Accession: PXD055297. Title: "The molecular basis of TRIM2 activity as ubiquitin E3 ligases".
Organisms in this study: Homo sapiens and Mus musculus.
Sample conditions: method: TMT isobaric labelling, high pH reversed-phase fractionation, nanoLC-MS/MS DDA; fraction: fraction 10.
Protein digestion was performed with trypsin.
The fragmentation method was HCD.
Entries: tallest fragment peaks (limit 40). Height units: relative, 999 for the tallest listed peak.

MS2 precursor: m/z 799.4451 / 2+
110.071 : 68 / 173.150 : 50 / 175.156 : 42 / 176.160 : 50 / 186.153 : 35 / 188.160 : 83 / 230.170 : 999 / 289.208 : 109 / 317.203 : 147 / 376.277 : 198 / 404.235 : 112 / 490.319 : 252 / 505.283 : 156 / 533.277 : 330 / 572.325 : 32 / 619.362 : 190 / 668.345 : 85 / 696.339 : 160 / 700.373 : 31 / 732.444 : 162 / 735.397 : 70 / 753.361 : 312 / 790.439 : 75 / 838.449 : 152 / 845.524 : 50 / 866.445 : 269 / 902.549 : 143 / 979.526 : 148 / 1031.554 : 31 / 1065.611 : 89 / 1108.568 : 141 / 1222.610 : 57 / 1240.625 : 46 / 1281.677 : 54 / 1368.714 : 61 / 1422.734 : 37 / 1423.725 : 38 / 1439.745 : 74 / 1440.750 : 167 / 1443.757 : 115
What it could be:
1. (+229.16)-SSEYGLLENK(+229.16): 0.99
Intensity explained: 81% | Cleavages seen: 9 of 9 | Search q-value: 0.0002 | Source protein: Zinc finger protein 37 (Zfp37, P17141) | Protein positions: 121-130 | Taxon: Mus musculus
Fragment assignments: intact tag = 230.17; a1 = 289.21; b1 = 317.20; y1 = 376.28; b2 = 404.24; y2 = 490.32; a3 = 505.28; b3 = 533.28; y3 = 619.36; a4 = 668.35; b4 = 696.34; y4 = 732.44; b5 = 753.36; precursor-H2O++ = 790.44; a6 = 838.45; y5 = 845.52; b6 = 866.45; y6 = 902.55; b7 = 979.53; y7 = 1065.61; b8 = 1108.57; b9 = 1222.61; y9 = 1281.68